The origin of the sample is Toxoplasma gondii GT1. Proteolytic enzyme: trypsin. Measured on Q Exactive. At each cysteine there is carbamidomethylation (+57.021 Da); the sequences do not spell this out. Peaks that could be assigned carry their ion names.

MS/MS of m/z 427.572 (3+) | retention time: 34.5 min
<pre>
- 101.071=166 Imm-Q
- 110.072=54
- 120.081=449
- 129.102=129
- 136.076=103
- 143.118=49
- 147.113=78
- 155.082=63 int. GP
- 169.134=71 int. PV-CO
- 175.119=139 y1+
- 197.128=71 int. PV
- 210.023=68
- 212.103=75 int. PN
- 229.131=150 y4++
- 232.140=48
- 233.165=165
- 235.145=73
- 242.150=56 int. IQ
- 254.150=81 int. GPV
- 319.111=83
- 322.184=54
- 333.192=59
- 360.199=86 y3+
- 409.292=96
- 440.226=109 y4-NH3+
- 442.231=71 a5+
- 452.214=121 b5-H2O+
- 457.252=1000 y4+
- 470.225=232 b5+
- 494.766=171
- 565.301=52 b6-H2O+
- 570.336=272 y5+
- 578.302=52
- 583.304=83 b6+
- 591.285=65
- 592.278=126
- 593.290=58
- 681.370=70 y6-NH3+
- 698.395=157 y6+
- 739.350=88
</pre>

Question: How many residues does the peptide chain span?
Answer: Its length is 12 residues.

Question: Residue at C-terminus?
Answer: R = arginine.

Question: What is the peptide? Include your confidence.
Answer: TDGPVIQLPNAR
Est. probability: 0.99

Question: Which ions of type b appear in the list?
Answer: b5 and b6.